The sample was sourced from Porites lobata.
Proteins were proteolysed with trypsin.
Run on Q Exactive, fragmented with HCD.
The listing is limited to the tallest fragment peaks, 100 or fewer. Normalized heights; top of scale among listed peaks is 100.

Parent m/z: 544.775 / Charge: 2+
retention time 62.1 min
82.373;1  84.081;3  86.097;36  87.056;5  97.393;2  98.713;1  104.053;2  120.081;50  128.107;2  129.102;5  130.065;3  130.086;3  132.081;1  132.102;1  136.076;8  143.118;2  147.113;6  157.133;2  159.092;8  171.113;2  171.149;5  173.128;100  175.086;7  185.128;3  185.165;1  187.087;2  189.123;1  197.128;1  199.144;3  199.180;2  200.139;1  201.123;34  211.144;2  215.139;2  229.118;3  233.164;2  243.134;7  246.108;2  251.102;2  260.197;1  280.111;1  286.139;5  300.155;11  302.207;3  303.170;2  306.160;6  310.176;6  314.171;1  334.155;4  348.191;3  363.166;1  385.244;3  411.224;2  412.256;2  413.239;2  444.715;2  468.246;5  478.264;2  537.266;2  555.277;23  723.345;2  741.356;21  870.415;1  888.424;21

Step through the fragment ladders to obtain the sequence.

With a charge of 2+, the precursor at m/z 544.775 amounts to 1087.535 Da as a neutral molecule.

y series (read from the C-terminus; start 19.018, water plus a proton):
y1 147.113: +128.095 = K
y2 310.176: +163.063 = Y
y3 411.224: +101.048 = T
y4 468.246: +57.022 = G
y5 555.277: +87.031 = S
y6 741.356: +186.079 = W
y7 888.424: +147.068 = F
What is left from the last y ion to MH+: 200.12 = a gap consistent with L/I + S, or T + V

b series from the N-terminal end, starting value H+ (1.007):
b2 201.123: +200.116 = a gap consistent with L/I + S, or T + V
b3 348.191: +147.068 = F

So far the sequence reads [200.116 Da]FWSGTYK, with masses in place of the unread parts.

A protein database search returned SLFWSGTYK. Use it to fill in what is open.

200.116: SL, 200.116 by calculation
Calculated mass 1087.534 Da; observed 1087.535 Da.

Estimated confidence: near certain, 99%
Peaks accounted for: a2 (173.128); imm F (120.081); imm L/I (86.097); b2 (201.123); y5 (555.277); y6 (741.356); y7 (888.424); imm W (159.092); imm Y (136.076); FW-CO internal (306.160); y1 (147.113); y2 (310.176); y1-H2O (129.102); y4 (468.246); FW internal (334.155); imm K-NH3 (84.081); y1-NH3 (130.086); b3 (348.191); y6-H2O (723.345); y7^2 (444.715); y5-H2O (537.266); SGT internal (246.108); y3 (411.224); y7-H2O (870.415)